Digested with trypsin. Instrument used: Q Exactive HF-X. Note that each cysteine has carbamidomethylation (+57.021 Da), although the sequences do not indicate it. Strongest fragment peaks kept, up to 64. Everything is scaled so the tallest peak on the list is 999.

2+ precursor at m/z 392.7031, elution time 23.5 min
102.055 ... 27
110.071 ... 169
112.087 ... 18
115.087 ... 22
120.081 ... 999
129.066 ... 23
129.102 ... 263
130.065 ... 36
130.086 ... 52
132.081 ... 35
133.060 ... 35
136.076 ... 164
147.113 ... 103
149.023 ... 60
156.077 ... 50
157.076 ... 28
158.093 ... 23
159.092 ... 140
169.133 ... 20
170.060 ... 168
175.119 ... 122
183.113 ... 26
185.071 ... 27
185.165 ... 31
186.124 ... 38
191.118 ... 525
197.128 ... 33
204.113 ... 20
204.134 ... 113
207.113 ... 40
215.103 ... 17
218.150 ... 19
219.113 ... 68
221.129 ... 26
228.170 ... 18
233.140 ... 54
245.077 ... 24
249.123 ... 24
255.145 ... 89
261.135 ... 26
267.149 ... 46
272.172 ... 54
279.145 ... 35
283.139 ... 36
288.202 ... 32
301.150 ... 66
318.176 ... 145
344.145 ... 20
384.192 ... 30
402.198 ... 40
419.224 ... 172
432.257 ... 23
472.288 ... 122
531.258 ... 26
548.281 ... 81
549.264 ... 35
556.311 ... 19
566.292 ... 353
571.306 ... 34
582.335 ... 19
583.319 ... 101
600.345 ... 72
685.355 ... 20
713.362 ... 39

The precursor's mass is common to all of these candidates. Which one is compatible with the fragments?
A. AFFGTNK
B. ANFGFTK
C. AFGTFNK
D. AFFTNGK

Choose D, AFFTNGK.

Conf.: near certain, 99%
Fragment matches: [(120.081, "imm. F"), (191.118, "a2"), (566.292, "y5"), (129.102, "y1-H2O"), (419.224, "y4"), (318.176, "y3"), (204.134, "y2"), (147.113, "y1"), (548.281, "y5-H2O"), (219.113, "b2"), (301.150, "y3-NH3"), (130.086, "y1-NH3"), (402.198, "y4-NH3"), (713.362, "y6"), (186.124, "y2-H2O"), (549.264, "y5-NH3"), (384.192, "precursor-NH3++"), (221.129, "int. FT-CO"), (249.123, "int. FT")]